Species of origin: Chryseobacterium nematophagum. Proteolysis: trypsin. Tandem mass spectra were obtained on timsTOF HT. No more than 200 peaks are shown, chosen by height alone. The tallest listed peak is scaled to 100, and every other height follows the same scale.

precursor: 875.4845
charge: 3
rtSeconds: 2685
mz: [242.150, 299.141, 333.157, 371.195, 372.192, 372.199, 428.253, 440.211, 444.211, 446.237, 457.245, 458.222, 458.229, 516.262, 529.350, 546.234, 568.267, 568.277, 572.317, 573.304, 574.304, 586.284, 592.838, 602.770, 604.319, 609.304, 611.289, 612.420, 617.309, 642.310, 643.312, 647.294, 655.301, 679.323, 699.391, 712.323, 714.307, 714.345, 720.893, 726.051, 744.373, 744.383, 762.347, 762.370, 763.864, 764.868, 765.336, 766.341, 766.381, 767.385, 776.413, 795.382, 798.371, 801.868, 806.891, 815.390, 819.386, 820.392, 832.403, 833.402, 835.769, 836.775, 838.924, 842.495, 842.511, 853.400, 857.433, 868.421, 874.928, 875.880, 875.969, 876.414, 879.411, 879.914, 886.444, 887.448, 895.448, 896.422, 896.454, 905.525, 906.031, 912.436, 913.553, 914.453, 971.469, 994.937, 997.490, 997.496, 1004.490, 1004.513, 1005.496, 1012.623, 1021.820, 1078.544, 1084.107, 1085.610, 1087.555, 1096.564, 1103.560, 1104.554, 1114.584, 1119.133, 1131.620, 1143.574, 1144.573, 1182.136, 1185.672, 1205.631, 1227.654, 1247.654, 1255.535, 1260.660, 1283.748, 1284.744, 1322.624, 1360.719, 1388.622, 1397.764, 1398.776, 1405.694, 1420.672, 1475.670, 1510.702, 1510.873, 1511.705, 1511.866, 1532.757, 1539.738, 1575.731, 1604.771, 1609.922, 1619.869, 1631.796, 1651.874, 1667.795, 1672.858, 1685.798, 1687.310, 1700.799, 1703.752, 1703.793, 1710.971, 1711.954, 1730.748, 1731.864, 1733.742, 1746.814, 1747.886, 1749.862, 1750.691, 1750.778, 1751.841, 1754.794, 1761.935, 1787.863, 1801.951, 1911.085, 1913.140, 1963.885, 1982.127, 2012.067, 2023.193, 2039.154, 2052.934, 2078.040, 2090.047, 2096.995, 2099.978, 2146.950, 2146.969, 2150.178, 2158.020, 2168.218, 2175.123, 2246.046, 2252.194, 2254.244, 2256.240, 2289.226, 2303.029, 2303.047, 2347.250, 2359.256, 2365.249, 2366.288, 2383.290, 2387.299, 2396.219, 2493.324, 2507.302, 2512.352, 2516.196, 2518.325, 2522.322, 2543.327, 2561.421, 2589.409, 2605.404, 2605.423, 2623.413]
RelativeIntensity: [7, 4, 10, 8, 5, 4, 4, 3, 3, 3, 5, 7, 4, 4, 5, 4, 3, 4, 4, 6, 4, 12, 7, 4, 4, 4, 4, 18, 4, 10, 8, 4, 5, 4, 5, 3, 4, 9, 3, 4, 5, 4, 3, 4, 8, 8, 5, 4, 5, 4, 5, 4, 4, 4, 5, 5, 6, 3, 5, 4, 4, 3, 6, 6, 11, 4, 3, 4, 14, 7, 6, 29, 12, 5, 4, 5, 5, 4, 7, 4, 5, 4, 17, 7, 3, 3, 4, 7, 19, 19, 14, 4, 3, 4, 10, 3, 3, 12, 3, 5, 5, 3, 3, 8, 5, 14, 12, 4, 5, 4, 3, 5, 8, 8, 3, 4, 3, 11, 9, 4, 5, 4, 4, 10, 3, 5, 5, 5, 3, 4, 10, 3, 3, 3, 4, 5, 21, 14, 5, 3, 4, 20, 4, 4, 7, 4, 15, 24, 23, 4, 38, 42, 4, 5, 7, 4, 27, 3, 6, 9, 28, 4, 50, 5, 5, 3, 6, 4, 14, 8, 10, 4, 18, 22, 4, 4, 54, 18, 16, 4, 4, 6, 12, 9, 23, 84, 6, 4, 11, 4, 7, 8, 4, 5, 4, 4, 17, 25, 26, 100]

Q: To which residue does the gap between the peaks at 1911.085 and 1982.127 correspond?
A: The difference is 71.042, which corresponds to alanine (A), residue mass 71.037.

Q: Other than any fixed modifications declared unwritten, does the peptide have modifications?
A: None to report.

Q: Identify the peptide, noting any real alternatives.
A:
1. LQESQGATVTVINVGDVATEPVIRK (confidence 0.99)

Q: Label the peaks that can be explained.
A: 2383.290 y23 | 2254.244 y22 | 2039.154 y20 | 1911.085 y18 | 2366.288 y23-NH3 | 1710.971 y16 | 612.420 y5 | 913.553 y8 | 1096.564 b11-H2O | 586.284 b5 | 842.511 y7 | 1397.764 y13 | 2493.324 y24-H2O | 1510.873 y14 | 1084.107 y21++ | 1609.922 y15 | 2150.178 y21-NH3 | 1982.127 y19 | 714.345 b7 | 2365.249 y23-H2O | 1398.776 y13 iso1 | 371.195 b3 | 1284.744 y12 iso1 | 1283.748 y12 | 242.150 b2 | 896.454 b9-H2O | 458.222 b4 | 592.838 y11++ | 914.453 b9 | 997.496 b10-H2O | 1511.866 y14 iso1 | 1227.654 b12 | 1114.584 b11 | 699.391 y13++ | 906.031 y17++ iso1 | 815.390 b8 | 428.253 TVIN internal | 372.199 b3 iso1 | 798.371 b8-NH3 | 1247.654 y24-NH3++ | 1012.623 y9 | 568.277 b5-H2O | 905.525 y17++ | 440.211 b4-H2O | 1119.133 y22-NH3++

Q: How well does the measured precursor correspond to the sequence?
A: The m/z calculates to 875.4800, so the error is +5.2 ppm.

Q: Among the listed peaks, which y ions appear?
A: y5, y7, y8, y9, y11, y12, y13, y14, y15, y16, y17, y18, y19, y20, y21, y22 and y23.